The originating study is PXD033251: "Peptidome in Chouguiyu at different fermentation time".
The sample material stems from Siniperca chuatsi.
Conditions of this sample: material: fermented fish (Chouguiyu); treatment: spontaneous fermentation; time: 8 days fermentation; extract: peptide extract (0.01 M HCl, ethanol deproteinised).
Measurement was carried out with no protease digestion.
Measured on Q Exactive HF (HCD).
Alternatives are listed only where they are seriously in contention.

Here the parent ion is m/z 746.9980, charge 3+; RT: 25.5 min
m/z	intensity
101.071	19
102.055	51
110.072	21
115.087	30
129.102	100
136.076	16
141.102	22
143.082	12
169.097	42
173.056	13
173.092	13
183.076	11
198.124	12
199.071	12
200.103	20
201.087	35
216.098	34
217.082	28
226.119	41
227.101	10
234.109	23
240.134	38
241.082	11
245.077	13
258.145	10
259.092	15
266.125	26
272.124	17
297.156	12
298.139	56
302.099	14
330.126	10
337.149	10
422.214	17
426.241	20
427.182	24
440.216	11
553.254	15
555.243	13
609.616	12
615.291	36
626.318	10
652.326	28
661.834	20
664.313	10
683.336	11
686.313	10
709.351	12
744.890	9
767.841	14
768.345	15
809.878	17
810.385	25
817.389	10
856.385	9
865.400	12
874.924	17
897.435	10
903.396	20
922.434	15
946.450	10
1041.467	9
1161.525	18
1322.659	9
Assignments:
101.071	Q immonium
102.055	E immonium
110.072	H immonium
136.076	Y immonium
216.098	y2-H2O
217.082	y2-NH3
234.109	y2
266.125	b2
272.124	int. VGD
302.099	int. GDE
422.214	b4
553.254	b5
652.326	b6
686.313	b13 2+
709.351	b7
767.841	b14 2+
768.345	b14 2+ iso1
817.389	b15 2+
856.385	b8
903.396	b17 2+
1041.467	b10
First choice: HQGVMVGM(ox)GQKDSYVGDEAQS
Assignment confidence: high, 99%
Elemental formula: C91H143N27O35S2
Calculated mass: 2237.9681 Da
Share of listed intensity explained: 32%
Backbone bonds with an ion: 12 of 20
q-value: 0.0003
Precursor neutral mass: 2237.972 Da
Order taken from the database: H1-Q2, G3-V4, G9-Q10, K11-S13, G16-D17, E18-A19, Q20-S21